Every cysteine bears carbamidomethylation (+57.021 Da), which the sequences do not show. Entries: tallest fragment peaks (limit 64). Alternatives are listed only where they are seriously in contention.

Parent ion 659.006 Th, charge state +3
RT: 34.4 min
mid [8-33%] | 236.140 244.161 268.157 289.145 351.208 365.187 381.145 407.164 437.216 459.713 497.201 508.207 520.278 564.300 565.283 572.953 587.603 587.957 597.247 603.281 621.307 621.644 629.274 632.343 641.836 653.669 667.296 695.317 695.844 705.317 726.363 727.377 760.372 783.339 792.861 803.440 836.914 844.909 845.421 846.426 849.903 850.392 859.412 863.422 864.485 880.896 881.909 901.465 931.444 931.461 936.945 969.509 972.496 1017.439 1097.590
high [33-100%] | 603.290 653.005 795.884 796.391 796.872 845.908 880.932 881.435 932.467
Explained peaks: 726.36 [y(6)], 863.42 [y(7)], 695.84 [y(11)(2+)], 760.37 [y(12)(2+)], 795.88 [y(13)(2+)], 845.42 [y(14)(2+)], 880.93 [y(15)(2+)], 931.46 [y(16)(2+)], 621.31 [y(16)(3+)], 836.91 [y(14)-NH3(2+)], 932.47 [b(9)-NH3], 849.90 [b(15)-NH3(2+)], 653.01 [p-H2O(3+)], 437.22 [internal VAEH], 621.64 [y(16)(3+) M+1], 796.39 [y(13)(2+) M+1]
Call: ITAVAEHNLYHSYSELK [high, 99%]
Modifications: none | Molecular formula: C89H135N23O28 | Calculated monoisotopic mass: 1973.9847 Da | Share of listed intensity explained: 30% | Cleavages seen: 8 of 16 | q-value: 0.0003 | Source protein: tRNA-guanine(15) transglycosylase (NEF87_002806, A0ABY6HSY1) | Organism: Candidatus Lokiarchaeum | Residues the ladder does not order: H7-Y10, S12-K17

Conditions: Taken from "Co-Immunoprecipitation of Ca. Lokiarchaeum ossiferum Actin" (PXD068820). Species: Candidatus Lokiarchaeum ossiferum. Experimental condition: material: formaldehyde-crosslinked cell lysate; treatment: anti-Lokiactin antibody pull-down; extract: immunoprecipitation, on-bead digest. Proteins were digested with trypsin. Recorded on timsTOF HT.